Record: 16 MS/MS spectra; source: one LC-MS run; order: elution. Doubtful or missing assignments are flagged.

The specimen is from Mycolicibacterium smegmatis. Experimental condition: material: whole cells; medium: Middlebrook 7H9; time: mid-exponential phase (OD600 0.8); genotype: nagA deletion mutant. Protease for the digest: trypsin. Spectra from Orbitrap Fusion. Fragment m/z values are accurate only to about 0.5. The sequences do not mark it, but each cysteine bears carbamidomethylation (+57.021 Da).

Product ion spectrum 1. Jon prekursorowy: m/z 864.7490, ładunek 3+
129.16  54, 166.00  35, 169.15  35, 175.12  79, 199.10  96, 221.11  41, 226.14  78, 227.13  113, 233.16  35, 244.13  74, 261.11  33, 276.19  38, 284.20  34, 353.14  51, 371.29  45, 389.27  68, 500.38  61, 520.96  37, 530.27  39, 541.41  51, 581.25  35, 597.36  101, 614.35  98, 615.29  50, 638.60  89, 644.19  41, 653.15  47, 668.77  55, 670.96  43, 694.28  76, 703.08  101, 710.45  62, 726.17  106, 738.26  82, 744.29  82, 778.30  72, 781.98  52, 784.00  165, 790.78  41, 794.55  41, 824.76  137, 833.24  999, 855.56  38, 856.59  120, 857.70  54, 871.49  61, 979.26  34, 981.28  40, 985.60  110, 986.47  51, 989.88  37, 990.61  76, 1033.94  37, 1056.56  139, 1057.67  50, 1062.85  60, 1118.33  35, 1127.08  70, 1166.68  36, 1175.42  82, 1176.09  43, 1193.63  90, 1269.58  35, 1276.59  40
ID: ENPEGSPAVKGEKPFTHEQHTATT (very likely, 90%)
Marked peaks:
221.11 → y2
226.14 → b2-H2O
227.13 → b2-NH3
244.13 → b2
530.27 → y5
614.35 → b6
615.29 → b6 M+1
694.28 → b7-NH3
856.59 → y15 2+
1175.42 → y22 2+
1269.58 → y11

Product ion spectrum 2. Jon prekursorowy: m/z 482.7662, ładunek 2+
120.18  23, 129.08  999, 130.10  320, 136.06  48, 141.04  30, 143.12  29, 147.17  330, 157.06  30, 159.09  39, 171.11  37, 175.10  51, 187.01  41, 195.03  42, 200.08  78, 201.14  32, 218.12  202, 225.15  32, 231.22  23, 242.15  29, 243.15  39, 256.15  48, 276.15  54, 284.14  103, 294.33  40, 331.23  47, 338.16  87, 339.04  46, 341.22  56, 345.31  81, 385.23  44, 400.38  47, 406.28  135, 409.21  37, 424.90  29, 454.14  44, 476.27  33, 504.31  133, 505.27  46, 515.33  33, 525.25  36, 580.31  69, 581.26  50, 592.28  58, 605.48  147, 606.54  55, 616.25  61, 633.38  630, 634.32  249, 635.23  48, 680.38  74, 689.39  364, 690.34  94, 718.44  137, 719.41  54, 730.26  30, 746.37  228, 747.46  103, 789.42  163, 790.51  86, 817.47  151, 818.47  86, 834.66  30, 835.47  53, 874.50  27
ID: FKPWTSAK (near certain, 99%)
Marked peaks:
129.08 → y1-H2O
147.17 → y1
159.09 → imm. W
218.12 → y2
276.15 → b2
345.31 → a3
406.28 → y4
592.28 → y5
689.39 → y6
690.34 → y6 M+1
747.46 → b6
817.47 → y7
818.47 → b7

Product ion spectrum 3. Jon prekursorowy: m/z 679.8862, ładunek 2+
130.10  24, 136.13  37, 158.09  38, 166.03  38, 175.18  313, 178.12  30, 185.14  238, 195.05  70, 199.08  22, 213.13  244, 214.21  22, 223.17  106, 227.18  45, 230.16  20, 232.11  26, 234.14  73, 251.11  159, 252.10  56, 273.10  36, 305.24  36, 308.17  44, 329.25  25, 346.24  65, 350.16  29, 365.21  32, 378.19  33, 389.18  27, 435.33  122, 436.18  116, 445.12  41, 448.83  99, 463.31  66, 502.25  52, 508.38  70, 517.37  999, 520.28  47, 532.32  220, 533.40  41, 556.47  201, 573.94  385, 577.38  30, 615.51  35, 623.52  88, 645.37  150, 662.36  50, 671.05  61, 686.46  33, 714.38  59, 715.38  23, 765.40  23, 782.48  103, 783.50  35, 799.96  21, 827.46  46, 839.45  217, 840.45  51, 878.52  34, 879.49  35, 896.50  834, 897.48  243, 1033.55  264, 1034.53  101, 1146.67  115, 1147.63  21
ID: LVLHGGHISVNGR (near certain, 99%)
Marked peaks:
158.09 → y1-NH3
175.18 → y1
185.14 → a2
213.13 → b2
232.11 → y2
308.17 → b3-H2O
329.25 → y3-NH3
346.24 → y3
435.33 → a4
448.83 → y9 2+ or b9-H2O 2+
463.31 → b4
502.25 → b5-H2O
517.37 → y10 2+
520.28 → b5
532.32 → y5
533.40 → y5 M+1
573.94 → y11 2+
577.38 → b6
623.52 → y12 2+
645.37 → y6
671.05 → precursor-H2O 2+
686.46 → a7
714.38 → b7
715.38 → b7 M+1
765.40 → y7-NH3
782.48 → y7
783.50 → y7 M+1
827.46 → b8
839.45 → y8
840.45 → y8 M+1
878.52 → y9-H2O
879.49 → y9-NH3
896.50 → y9
897.48 → y9 M+1
1033.55 → y10
1034.53 → y10 M+1
1146.67 → y11
1147.63 → y11 M+1

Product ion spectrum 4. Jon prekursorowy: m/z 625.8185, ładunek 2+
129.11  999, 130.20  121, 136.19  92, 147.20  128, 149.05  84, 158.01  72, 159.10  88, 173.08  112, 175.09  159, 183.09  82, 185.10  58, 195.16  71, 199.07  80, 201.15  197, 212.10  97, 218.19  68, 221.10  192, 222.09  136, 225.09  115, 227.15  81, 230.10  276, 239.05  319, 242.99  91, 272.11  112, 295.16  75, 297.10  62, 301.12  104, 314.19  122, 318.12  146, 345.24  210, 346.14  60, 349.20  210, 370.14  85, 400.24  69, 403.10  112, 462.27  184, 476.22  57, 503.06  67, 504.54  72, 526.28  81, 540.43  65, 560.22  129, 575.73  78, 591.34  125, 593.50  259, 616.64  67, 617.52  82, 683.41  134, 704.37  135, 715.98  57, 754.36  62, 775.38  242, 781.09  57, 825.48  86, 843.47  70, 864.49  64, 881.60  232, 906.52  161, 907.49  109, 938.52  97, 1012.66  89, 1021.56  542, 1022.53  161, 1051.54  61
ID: TKDMALELSDK (near certain, 99%)
Marked peaks:
129.11 → y1-H2O
147.20 → y1
212.10 → b2-H2O
230.10 → b2
345.24 → b3
349.20 → y3
462.27 → y4
476.22 → b4
591.34 → y5
704.37 → y6
775.38 → y7
906.52 → y8
907.49 → y8 M+1
1021.56 → y9
1022.53 → y9 M+1

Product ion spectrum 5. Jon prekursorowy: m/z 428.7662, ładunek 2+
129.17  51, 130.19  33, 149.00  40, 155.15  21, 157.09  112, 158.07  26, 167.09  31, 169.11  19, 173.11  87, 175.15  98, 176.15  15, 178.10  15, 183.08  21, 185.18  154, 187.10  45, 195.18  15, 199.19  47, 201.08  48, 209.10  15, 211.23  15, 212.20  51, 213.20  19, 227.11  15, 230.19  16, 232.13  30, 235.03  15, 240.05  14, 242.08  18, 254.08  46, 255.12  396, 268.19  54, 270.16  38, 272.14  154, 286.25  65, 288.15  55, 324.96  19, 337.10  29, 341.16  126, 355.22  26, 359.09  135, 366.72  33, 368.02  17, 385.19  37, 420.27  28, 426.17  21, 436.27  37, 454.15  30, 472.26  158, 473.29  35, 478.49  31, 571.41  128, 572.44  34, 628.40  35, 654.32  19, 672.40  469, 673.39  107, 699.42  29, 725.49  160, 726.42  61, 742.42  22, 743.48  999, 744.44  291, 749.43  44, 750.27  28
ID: LLTSGPIR (toss-up, 55%)
Marked peaks:
157.09 → y1-H2O
175.15 → y1
199.19 → a2
270.16 → y2-H2O
288.15 → y2
385.19 → y3
472.26 → b5
473.29 → b5 M+1
725.49 → y7-H2O
743.48 → y7
744.44 → y7 M+1

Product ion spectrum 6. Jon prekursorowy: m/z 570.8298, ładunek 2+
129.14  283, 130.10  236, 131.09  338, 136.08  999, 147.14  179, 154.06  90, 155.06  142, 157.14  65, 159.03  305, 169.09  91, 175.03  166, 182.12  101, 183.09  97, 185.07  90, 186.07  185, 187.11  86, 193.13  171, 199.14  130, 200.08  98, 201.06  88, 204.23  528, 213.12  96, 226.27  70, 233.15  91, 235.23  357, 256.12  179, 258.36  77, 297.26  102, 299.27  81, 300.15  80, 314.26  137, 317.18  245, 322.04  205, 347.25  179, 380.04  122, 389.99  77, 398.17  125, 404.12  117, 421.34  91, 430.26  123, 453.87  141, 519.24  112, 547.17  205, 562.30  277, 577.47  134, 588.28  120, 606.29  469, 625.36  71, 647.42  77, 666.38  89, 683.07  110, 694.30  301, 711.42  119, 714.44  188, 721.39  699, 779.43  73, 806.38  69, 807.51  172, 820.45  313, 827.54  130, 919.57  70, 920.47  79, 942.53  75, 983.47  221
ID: QANLHFIIGK (near certain, 99%)
Marked peaks:
129.14 → y1-H2O
147.14 → y1
182.12 → b2-H2O
186.07 → y2-H2O
204.23 → y2
297.26 → b3-NH3
299.27 → y3-H2O
314.26 → b3
317.18 → y3
430.26 → y4
577.47 → y5
694.30 → b6-NH3
711.42 → b6
714.44 → y6
806.38 → b7-H2O
807.51 → b7-NH3
827.54 → y7
919.57 → b8-H2O
920.47 → b8-NH3

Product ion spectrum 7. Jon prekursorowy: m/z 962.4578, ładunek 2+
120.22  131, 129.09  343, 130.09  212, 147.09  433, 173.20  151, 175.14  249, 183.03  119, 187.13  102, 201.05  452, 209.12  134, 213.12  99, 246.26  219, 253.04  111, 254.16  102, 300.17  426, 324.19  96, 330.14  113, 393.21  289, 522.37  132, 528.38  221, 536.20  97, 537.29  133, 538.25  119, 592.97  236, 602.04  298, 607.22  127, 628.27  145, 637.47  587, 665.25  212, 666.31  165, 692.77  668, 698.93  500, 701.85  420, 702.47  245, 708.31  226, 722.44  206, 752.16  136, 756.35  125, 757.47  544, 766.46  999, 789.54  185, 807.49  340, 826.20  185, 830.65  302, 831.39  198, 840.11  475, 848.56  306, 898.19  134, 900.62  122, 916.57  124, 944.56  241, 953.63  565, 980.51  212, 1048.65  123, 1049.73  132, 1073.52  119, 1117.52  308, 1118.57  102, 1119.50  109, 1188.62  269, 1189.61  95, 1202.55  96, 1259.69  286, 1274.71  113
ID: EAVLDHAAHEEAEEFVK (near certain, 99%)
Marked peaks:
120.22 → imm. F
129.09 → y1-H2O
147.09 → y1
173.20 → a2
183.03 → b2-H2O
201.05 → b2
246.26 → y2
300.17 → b3
393.21 → y3
522.37 → y4
528.38 → b5
602.04 → b11 2+
637.47 → b12 2+ or a6
665.25 → b6
698.93 → y12 2+
701.85 → b13 2+
708.31 → a7
722.44 → y6
756.35 → y13 2+
766.46 → b14 2+
789.54 → b8-H2O
807.49 → b8
840.11 → b15 2+
898.19 → y16 2+
944.56 → b9
953.63 → precursor-H2O 2+
980.51 → y8
1073.52 → b10
1117.52 → y9
1118.57 → y9 M+1
1188.62 → y10
1189.61 → y10 M+1
1202.55 → b11
1259.69 → y11

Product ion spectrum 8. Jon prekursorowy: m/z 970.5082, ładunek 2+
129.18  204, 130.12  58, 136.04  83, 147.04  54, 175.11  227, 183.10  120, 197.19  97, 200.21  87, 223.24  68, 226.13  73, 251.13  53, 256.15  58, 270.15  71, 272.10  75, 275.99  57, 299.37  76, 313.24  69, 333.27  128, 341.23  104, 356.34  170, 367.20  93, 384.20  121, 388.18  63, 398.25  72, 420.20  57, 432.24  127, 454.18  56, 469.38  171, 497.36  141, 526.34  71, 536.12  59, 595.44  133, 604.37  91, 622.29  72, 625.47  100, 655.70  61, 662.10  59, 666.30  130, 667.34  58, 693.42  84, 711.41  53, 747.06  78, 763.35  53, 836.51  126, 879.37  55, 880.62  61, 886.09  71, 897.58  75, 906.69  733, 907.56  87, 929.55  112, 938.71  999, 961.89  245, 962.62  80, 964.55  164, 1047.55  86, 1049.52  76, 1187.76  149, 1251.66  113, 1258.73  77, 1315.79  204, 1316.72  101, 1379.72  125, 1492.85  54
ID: KVGVLGAGM[Oxidation]M[Oxidation]GAGIAYVSAR (near certain, 99%)
Marked peaks:
136.04 → imm. Y
175.11 → y1
200.21 → a2
333.27 → y3
356.34 → a4
367.20 → b4-NH3
384.20 → b4
432.24 → y4
469.38 → a5
497.36 → b5
526.34 → a6
595.44 → y5
625.47 → b7
666.30 → y6
667.34 → y6 M+1
836.51 → y8
897.58 → y19-H2O 2+
906.69 → y19 2+
907.56 → y9
964.55 → y10
1258.73 → y12
1315.79 → y13
1316.72 → y13 M+1

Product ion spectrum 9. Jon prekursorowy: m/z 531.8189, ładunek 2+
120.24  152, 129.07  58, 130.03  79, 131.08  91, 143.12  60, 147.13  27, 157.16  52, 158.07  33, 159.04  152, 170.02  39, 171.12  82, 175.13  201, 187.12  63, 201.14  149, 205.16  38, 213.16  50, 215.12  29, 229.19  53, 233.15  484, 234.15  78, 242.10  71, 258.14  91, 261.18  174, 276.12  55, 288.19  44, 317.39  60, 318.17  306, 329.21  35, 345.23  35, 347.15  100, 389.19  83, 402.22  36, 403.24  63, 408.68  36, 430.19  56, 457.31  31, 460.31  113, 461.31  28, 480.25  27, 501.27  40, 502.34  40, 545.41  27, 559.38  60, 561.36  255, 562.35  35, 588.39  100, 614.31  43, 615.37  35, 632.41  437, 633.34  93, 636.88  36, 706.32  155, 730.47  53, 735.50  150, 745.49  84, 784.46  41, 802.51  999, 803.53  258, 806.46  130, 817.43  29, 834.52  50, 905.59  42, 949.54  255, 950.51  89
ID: IFGLATATIR (near certain, 99%)
Marked peaks:
120.24 → imm. F
157.16 → y1-H2O
175.13 → y1
233.15 → a2
261.18 → b2
288.19 → y2
318.17 → b3
389.19 → y3
403.24 → a4
460.31 → y4
461.31 → y4 M+1
502.34 → b5
561.36 → y5
562.35 → y5 M+1
614.31 → y6-H2O
632.41 → y6
633.34 → y6 M+1
745.49 → y7
784.46 → y8-H2O
802.51 → y8
803.53 → y8 M+1
949.54 → y9
950.51 → y9 M+1

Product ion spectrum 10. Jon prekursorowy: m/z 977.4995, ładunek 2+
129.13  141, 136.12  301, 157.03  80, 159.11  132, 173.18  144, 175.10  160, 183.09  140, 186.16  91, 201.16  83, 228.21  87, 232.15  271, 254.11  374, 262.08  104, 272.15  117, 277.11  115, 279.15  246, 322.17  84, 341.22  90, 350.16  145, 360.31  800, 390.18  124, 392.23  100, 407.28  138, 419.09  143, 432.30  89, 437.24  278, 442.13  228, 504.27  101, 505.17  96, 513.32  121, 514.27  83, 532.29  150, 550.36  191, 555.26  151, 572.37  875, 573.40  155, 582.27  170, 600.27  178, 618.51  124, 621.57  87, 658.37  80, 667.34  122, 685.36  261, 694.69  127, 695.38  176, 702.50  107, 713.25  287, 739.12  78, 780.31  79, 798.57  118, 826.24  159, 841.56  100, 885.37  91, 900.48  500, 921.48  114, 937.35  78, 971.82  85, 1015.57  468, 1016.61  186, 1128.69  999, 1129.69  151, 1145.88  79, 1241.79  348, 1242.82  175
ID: ISAYDYILDSQIPDKGR (near certain, 99%)
Marked peaks:
136.12 → imm. Y
157.03 → y1-H2O
173.18 → a2
175.10 → y1
183.09 → b2-H2O
201.16 → b2
232.15 → y2
254.11 → b3-H2O
272.15 → b3
360.31 → y3
407.28 → a4
532.29 → b5-H2O
550.36 → b5
555.26 → y5-NH3
572.37 → y5
573.40 → y5 M+1
621.57 → y11 2+
667.34 → y6-H2O
685.36 → y6 or a6
695.38 → b6-H2O
713.25 → b6
798.57 → a7
826.24 → b7
900.48 → y8
1015.57 → y9
1016.61 → y9 M+1
1128.69 → y10
1129.69 → y10 M+1
1241.79 → y11
1242.82 → y11 M+1

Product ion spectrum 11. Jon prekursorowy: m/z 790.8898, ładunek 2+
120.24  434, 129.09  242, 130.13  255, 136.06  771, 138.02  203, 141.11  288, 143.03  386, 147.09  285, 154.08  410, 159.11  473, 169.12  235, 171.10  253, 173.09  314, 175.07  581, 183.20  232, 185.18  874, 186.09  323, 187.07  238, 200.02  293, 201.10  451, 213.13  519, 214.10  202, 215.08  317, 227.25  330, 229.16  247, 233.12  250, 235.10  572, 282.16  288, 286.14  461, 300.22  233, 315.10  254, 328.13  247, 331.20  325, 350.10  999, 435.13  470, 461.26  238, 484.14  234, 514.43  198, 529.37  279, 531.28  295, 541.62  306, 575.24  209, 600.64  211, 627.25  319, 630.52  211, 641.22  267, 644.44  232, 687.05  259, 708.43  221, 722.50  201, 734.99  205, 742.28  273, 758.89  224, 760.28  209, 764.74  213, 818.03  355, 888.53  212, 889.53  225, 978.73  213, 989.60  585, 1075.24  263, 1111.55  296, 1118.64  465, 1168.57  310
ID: SM[Oxidation]DLETVTLEDALK (very likely, 90%)
Marked peaks:
129.09 → y1-H2O
130.13 → y1-NH3
147.09 → y1
235.10 → b2
331.20 → y3
350.10 → b3
575.24 → y5
888.53 → y8
989.60 → y9
1118.64 → y10

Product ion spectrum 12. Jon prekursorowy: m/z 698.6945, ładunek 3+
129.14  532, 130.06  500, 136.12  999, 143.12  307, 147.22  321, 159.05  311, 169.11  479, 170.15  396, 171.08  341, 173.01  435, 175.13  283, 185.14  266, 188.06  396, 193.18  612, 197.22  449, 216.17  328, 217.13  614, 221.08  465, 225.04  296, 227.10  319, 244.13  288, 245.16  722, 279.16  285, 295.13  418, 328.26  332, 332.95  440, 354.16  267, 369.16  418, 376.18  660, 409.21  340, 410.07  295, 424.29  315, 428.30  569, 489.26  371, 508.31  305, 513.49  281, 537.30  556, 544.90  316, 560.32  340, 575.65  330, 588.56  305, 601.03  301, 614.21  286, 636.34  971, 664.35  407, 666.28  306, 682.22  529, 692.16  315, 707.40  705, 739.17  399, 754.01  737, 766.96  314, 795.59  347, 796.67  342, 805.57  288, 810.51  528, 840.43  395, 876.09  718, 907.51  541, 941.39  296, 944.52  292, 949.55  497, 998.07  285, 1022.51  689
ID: VPFMLLAGDKDAEAGAVSFR (near certain, 99%)
Marked peaks:
169.11 → a2
175.13 → y1
197.22 → b2
354.16 → y7 2+
409.21 → y3
508.31 → y4
636.34 → y6
707.40 → y7
754.01 → y15 2+
810.51 → y16 2+
876.09 → y17 2+
907.51 → y9
944.52 → b9
949.55 → y18 2+
998.07 → y19 2+
1022.51 → y10

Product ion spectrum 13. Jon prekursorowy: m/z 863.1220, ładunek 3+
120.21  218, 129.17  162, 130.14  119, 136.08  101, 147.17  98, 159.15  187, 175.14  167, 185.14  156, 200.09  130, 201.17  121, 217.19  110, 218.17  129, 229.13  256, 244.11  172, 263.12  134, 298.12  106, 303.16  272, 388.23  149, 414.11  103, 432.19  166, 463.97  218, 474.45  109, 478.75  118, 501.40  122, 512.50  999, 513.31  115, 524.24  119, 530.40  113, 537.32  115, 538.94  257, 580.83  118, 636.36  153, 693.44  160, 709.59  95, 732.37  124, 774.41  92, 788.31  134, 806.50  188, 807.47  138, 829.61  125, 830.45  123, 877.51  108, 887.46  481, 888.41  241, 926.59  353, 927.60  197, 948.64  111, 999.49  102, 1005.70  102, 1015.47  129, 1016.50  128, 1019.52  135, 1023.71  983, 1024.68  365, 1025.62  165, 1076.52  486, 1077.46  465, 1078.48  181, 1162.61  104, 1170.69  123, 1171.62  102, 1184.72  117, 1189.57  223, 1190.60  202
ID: DRFQNAESAGIVEFPPAGTLVGIAK (near certain, 99%)
Marked peaks:
120.21 → imm. F
129.17 → y1-H2O
147.17 → y1
200.09 → y2-H2O
218.17 → y2
244.11 → a2 or y5 2+
388.23 → y4
463.97 → y10 2+
512.50 → y11 2+
538.94 → b10 2+
709.59 → b13 2+
732.37 → b6
829.61 → y9
926.59 → y10
927.60 → y10 M+1
948.64 → b8
1005.70 → y11-H2O
1019.52 → b9
1023.71 → y11
1024.68 → y11 M+1
1076.52 → b10
1170.69 → y12
1189.57 → b11
1190.60 → b11 M+1

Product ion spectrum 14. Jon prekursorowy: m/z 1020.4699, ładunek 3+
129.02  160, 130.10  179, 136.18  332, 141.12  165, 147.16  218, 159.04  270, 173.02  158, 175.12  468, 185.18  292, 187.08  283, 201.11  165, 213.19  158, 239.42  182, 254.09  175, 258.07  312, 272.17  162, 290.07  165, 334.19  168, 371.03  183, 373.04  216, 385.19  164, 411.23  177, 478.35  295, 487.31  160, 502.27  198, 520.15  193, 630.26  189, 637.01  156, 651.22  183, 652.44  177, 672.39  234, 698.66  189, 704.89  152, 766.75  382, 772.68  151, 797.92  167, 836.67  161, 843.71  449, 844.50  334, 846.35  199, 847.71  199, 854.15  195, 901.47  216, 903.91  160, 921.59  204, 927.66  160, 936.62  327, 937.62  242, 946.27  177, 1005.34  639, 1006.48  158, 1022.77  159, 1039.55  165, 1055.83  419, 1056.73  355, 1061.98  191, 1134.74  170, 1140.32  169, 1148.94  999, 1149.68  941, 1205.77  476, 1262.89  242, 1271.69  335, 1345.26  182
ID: ADADFMIWTHADNVEALQSTYSDFRR (near certain, 99%)
Marked peaks:
136.18 → imm. Y
159.04 → imm. W
175.12 → y1
187.08 → b2
258.07 → b3
373.04 → b4
478.35 → y3
502.27 → b5-H2O
520.15 → b5
630.26 → b11 2+
637.01 → y10 2+
651.22 → b6
672.39 → y11 2+
843.71 → y14 2+
847.71 → y21 3+
936.62 → y16 2+
1005.34 → y17 2+
1055.83 → y18 2+
1148.94 → y19 2+

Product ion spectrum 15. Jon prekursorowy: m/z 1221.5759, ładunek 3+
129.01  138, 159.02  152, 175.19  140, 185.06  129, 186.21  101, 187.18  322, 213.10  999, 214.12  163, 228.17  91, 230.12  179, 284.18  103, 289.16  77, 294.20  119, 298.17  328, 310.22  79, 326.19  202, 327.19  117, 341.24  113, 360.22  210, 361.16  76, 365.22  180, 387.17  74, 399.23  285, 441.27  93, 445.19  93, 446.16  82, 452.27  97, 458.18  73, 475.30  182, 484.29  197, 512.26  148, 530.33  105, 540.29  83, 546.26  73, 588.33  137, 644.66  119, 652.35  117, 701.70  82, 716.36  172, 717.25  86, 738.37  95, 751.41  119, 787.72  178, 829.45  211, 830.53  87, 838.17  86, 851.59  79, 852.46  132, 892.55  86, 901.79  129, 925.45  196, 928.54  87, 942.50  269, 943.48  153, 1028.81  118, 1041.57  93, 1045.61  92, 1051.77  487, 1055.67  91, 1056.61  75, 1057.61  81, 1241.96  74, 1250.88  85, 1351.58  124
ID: DAPDIPPVASTVVVDADHLGDEVFYDSSGFTSPSR (very likely, 90%)
Marked peaks:
175.19 → y1
187.18 → b2
284.18 → b3
341.24 → y3-H2O
399.23 → b4
484.29 → a5
512.26 → b5
530.33 → y5-NH3
751.41 → y7
925.45 → y9
1250.88 → y23 2+

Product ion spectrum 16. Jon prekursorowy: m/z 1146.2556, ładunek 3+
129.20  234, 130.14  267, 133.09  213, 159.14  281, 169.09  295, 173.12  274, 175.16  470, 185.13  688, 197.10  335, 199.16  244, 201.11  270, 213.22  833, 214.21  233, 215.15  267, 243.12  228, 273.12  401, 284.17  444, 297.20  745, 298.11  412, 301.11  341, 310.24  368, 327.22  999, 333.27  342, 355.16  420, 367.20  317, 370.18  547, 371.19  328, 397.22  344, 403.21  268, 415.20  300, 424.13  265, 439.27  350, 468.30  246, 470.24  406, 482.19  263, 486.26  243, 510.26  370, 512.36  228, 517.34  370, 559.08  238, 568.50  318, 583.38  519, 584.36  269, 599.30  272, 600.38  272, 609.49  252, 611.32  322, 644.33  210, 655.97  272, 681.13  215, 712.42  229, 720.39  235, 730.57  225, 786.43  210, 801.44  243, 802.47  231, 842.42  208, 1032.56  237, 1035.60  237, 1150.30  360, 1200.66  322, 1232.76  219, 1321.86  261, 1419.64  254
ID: LVNWSPVLETAISDLEVKYEDVEGELVSFR (toss-up, 60%)
Marked peaks:
159.14 → imm. W
175.16 → y1
185.13 → a2
213.22 → b2
310.24 → b3-NH3
327.22 → b3
600.38 → b5
1035.60 → y9
1419.64 → y25 2+